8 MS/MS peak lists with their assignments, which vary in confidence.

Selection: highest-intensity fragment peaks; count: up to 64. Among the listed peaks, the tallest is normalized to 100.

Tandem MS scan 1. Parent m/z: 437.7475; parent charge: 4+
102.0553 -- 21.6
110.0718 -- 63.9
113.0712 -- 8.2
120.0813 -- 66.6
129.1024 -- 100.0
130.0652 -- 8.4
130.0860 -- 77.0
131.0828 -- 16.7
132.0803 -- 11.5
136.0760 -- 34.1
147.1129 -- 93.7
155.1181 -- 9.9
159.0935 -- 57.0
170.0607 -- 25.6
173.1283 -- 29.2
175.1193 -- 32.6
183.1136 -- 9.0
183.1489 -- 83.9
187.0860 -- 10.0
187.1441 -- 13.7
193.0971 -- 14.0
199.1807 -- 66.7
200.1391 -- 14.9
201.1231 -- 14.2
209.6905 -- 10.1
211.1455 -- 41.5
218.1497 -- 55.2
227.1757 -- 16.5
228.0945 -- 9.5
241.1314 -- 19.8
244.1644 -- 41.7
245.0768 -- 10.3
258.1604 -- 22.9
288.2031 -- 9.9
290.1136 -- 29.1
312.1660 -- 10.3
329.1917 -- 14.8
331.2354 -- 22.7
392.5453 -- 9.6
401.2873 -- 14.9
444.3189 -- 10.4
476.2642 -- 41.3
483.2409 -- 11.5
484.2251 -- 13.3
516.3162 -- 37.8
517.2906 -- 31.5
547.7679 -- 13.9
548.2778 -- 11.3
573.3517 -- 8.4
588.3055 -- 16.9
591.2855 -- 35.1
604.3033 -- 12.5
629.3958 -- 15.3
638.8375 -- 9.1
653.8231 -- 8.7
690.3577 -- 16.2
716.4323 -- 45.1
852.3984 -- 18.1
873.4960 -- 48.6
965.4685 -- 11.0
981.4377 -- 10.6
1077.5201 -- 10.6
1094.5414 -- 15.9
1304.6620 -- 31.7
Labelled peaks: y1+ = 147.1129, y2+ = 218.1497, y3+ = 331.2354, y4+ = 444.3189, b2+ = 211.1455, b10++ = 588.3055, b10+++ = 392.5453, b11+ = 1304.6620, y1-H2O+ = 129.1024, y1-NH3+ = 130.0860, y2-H2O+ = 200.1391, y2-NH3+ = 201.1231, a2+ = 183.1489, imm E = 102.0553, imm H = 110.0718
Call: PLLNSIRHEDELLAK
Reliability: 0.90
Formula: C77H130N22O24
Precursor error: -1.1 ppm
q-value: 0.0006
Observed mass: 1746.961 Da
Residues whose order the peaks leave open: P1-L2, L3-D10

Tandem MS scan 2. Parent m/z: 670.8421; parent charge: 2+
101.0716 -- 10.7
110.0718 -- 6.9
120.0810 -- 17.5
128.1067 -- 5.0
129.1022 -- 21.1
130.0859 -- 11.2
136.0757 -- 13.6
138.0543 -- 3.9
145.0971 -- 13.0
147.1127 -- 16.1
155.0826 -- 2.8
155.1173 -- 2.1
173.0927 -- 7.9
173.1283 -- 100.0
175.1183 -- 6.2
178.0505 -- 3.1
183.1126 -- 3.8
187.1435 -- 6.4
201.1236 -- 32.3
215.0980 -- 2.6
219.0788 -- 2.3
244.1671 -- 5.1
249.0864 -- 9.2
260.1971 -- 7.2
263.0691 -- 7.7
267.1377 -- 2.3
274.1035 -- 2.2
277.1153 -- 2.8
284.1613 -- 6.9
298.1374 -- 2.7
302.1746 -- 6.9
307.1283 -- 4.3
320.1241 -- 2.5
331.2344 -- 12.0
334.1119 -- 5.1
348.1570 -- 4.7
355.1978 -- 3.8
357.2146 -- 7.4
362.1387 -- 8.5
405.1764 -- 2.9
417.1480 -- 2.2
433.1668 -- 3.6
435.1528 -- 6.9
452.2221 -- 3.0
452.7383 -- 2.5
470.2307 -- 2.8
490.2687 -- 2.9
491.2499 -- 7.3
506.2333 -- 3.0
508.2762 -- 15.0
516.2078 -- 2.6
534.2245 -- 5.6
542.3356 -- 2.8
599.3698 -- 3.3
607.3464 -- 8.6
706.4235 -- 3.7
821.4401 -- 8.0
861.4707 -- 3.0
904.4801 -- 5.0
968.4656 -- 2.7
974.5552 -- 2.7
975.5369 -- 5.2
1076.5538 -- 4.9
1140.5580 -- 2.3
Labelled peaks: no assignments
Call: unidentified
Observed mass: 1339.670 Da

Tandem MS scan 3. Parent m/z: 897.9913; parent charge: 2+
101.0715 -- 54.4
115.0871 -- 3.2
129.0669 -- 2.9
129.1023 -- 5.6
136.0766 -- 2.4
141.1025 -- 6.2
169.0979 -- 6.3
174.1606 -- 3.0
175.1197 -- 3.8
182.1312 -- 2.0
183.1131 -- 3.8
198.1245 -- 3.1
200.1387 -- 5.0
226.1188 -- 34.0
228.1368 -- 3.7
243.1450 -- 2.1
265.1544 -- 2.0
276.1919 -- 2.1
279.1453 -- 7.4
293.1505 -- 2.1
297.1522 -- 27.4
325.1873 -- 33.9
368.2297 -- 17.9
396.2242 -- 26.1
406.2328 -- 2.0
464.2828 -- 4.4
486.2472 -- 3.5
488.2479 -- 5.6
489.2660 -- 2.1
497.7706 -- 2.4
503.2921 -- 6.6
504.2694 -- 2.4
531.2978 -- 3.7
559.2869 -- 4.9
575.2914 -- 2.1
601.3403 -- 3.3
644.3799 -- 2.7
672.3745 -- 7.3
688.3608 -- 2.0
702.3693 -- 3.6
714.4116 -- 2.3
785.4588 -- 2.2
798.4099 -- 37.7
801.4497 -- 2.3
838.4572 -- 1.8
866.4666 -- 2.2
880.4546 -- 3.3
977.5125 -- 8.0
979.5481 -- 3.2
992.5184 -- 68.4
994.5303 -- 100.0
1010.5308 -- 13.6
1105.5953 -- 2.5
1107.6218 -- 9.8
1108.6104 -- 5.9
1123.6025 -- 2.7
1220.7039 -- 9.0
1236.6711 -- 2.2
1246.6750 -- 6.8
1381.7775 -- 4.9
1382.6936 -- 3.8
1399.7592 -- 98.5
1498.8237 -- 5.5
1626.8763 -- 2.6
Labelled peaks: no assignments
Call: no peptide assigned
Observed mass: 1793.968 Da

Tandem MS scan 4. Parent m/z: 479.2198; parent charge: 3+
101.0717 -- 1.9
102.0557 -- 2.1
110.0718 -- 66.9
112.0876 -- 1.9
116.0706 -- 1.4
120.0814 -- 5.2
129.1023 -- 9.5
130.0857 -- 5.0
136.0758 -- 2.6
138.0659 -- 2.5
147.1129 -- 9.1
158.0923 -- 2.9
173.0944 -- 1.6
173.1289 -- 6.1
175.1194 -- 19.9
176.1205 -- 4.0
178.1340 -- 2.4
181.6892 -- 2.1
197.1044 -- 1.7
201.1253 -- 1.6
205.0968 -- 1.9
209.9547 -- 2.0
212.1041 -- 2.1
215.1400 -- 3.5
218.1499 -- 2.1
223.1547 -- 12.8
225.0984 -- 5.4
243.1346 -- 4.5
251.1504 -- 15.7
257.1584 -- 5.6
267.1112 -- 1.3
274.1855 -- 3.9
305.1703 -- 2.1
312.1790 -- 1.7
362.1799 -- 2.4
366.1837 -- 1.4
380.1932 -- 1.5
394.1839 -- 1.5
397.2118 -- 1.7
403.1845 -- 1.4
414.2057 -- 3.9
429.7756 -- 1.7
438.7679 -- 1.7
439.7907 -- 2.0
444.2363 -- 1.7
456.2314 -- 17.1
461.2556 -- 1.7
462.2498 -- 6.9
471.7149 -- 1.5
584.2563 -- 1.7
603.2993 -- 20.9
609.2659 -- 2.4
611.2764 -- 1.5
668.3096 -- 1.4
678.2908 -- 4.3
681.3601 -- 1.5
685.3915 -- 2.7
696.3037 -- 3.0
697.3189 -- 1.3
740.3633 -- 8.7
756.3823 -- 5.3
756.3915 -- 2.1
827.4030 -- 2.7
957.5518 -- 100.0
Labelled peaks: y1+ = 175.1194, y2+ = 312.1790, y4+ = 456.2314, y5+ = 603.2993, y6+ = 740.3633, y7+ = 827.4030, y7++ = 414.2057, y8++ = 471.7149, b2+ = 251.1504, b3+ = 380.1932, b5+ = 609.2659, b6+ = 696.3037, y1-NH3+ = 158.0923, y10-H2O++ = 584.2563, b3-H2O+ = 362.1799, b6-H2O+ = 678.2908, a2+ = 223.1547, internal-SH-CO = 197.1044, internal-FG = 205.0968, internal-LE-CO = 215.1400, internal-SH = 225.0984, internal-LE = 243.1346, imm E = 102.0557, imm H = 110.0718, imm R-NH3 = 112.0876, imm F = 120.0814, y1+ iso1 = 176.1205
Call: HLENN[+0.9840]SHFGSHR
Reliability: 0.95
Formula: C60H86N22O20
Precursor error: -0.9 ppm
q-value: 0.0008
Observed mass: 1434.638 Da
Residues whose order the peaks leave open: H1-L2, G9-S10

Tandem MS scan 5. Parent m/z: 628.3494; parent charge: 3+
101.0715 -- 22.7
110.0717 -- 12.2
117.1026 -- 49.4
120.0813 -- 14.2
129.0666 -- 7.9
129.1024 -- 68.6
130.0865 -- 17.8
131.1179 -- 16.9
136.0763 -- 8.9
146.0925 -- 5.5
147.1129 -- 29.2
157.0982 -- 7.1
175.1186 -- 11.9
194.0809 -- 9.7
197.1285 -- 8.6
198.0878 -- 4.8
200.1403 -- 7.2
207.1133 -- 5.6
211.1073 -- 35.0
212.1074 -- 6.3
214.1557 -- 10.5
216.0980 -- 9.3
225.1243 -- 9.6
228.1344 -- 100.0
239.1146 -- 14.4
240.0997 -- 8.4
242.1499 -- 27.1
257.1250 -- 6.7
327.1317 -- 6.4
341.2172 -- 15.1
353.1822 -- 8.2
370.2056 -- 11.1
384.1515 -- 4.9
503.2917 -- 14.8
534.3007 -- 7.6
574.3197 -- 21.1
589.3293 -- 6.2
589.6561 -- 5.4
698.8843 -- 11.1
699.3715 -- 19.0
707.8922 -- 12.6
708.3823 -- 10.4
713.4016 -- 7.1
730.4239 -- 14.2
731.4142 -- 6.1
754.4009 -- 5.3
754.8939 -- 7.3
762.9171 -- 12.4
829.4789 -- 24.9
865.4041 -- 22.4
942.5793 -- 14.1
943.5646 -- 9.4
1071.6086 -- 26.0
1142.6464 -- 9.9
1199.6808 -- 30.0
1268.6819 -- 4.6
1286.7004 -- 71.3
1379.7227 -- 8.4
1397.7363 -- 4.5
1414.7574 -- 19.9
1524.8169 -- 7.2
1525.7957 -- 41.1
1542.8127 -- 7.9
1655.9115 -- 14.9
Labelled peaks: no assignments
Call: unassigned
Observed mass: 1882.026 Da

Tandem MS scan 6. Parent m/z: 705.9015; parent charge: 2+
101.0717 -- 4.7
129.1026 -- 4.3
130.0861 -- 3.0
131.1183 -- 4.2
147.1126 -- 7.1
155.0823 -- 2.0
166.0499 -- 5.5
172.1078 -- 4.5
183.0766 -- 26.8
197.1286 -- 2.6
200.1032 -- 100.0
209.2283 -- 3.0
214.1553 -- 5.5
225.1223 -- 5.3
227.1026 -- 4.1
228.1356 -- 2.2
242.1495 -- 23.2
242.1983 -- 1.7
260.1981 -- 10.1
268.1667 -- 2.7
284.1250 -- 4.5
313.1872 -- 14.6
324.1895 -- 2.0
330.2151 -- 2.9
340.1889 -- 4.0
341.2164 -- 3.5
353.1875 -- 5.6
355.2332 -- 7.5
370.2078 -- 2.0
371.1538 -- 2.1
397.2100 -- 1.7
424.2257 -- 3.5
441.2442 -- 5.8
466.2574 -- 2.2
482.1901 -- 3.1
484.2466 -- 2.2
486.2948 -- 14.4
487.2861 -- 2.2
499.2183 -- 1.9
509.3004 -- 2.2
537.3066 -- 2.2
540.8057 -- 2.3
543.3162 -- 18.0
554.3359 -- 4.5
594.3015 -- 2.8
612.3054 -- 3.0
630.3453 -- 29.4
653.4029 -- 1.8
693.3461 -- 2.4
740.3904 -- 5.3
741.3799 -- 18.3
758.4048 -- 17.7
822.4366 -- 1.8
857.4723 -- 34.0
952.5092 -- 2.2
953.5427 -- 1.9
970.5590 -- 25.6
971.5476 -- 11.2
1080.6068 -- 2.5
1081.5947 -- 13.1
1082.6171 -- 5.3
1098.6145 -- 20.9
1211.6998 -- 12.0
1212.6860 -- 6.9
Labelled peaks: y1+ = 147.1126, y2+ = 260.1981, y4+ = 486.2948, y5+ = 543.3162, y6+ = 630.3453, y7+ = 758.4048, y8+ = 857.4723, y9+ = 970.5590, y10+ = 1098.6145, y11+ = 1211.6998, b2+ = 200.1032, b3+ = 313.1872, b4+ = 441.2442, b5+ = 554.3359, b6+ = 653.4029, y1-H2O+ = 129.1026, y1-NH3+ = 130.0861, y7-H2O+ = 740.3904, y7-NH3+ = 741.3799, y10-H2O+ = 1080.6068, y10-NH3+ = 1081.5947, y10-H2O++ = 540.8057, b2-NH3+ = 183.0766, b5-NH3+ = 537.3066, a2+ = 172.1078, internal-GP = 155.0823, internal-QI-CO = 214.1553, internal-PE = 227.1026, internal-VQ = 228.1356, internal-QI = 242.1495, internal-GPE = 284.1250, internal-PEL = 340.1889, internal-QLV = 341.2164, internal-IQL = 355.2332, internal-QIQ = 370.2078, internal-SGPE = 371.1538, internal-GPEL = 397.2100, imm Q = 101.0717
Call: AQIQLVQSGPELK
Reliability: 0.99
Formula: C62H107N17O20
Precursor error: +0.4 ppm
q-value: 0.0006
Observed mass: 1409.788 Da
Peptide ends: one end was not made by the enzyme
Residues whose order the peaks leave open: A1-Q2, P10-E11

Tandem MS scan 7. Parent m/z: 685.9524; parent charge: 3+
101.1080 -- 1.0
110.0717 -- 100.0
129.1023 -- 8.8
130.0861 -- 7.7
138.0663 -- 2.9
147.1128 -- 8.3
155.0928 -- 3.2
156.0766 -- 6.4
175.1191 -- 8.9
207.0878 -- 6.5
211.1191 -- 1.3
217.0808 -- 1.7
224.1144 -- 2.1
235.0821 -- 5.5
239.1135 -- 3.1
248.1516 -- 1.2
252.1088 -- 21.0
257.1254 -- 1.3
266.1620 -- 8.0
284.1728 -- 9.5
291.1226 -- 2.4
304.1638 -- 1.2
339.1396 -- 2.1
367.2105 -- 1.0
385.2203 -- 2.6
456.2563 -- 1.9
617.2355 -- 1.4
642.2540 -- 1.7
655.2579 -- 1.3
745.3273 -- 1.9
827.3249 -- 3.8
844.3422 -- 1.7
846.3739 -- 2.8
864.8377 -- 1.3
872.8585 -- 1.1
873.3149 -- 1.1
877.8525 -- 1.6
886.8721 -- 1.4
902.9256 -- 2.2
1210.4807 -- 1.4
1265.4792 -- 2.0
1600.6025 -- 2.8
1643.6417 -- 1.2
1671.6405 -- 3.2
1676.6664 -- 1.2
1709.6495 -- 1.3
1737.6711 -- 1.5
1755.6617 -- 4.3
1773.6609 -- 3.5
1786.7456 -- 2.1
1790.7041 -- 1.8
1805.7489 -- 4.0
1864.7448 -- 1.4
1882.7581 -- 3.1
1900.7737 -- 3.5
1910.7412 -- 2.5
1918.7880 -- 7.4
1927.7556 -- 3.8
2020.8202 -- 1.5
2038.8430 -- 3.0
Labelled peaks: y1+ = 147.1128, y2+ = 284.1728, y3+ = 385.2203, y4+ = 456.2563, y6+ = 745.3273, y7+ = 846.3739, b9+ = 1210.4807, b12+ = 1600.6025, b13+ = 1671.6405, y1-H2O+ = 129.1023, y1-NH3+ = 130.0861, y2-H2O+ = 266.1620, y3-H2O+ = 367.2105, b13-H2O++ = 827.3249, b14-NH3+ = 1755.6617, a2+ = 217.0808, a13+ = 1643.6417, internal-TH-CO = 211.1191, internal-TH = 239.1135, imm K = 101.1080, imm H = 110.0717
Call: DEYERH[+15.9949]NSYTC[+57.0215]EATHK
Reliability: 0.35
Observed mass: 2054.835 Da

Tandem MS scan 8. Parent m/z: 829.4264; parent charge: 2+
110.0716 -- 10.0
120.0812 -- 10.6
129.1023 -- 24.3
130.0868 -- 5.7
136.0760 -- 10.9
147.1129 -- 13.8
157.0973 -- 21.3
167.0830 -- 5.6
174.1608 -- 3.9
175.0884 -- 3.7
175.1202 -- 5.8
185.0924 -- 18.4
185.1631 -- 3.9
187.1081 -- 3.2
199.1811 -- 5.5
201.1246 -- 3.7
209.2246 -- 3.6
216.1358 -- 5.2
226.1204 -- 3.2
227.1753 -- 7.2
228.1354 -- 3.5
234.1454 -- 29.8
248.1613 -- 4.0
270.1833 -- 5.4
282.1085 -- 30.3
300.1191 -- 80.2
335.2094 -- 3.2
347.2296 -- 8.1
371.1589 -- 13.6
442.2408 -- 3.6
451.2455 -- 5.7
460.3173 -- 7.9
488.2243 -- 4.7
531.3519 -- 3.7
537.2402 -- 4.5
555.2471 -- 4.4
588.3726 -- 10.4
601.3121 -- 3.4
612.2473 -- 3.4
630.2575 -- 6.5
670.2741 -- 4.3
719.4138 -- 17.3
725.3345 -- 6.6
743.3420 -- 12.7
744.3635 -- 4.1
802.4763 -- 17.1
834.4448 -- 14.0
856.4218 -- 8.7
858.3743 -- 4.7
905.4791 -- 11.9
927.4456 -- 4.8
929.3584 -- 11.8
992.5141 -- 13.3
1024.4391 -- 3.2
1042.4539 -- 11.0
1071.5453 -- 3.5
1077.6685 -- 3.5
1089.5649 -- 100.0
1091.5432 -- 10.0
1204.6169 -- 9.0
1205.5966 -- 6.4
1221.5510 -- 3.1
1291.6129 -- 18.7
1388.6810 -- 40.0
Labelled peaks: y1+ = 147.1129, y2+ = 234.1454, y3+ = 347.2296, y4+ = 460.3173, y5+ = 531.3519, y6+ = 588.3726, y7+ = 719.4138, y8+ = 834.4448, y9+ = 905.4791, y10+ = 992.5141, y11+ = 1089.5649, y13+ = 1291.6129, y14+ = 1388.6810, b2+ = 157.0973, b3+ = 270.1833, y1-NH3+ = 130.0868, y2-H2O+ = 216.1358, y11-H2O+ = 1071.5453, a2+ = 129.1023, internal-PS-H2O = 167.0830, internal-PS = 185.0924, internal-LI-CO = 199.1811, internal-IS = 201.1246, internal-LI = 227.1753, internal-PSD-H2O = 282.1085, internal-PSD = 300.1191, internal-DPSA = 371.1589, internal-PSDPSA = 555.2471
Call: VGIPSDPSAN[+0.9840]MGALISK
Reliability: 0.99
Formula: C71H120N18O25S
Precursor error: -0.6 ppm
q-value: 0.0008
Observed mass: 1656.838 Da
Residues whose order the peaks leave open: V1-G2, S5-D6

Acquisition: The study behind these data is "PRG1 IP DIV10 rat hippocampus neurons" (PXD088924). Biological source: Rattus norvegicus. Endogenous PRG1 (PLPPR4) was immunoprecipitated from primary rat hippocampal neurons at 10 days in vitro to find co-purifying proteins. Four acquisitions compare anti-PRG1 with mouse IgG isotype control immunoprecipitations, each with and without added CaCl2. Digested with trypsin. Mass spectrometer used: Q Exactive HF-X. Charge deconvolution was applied to those fragments whose charge was readable.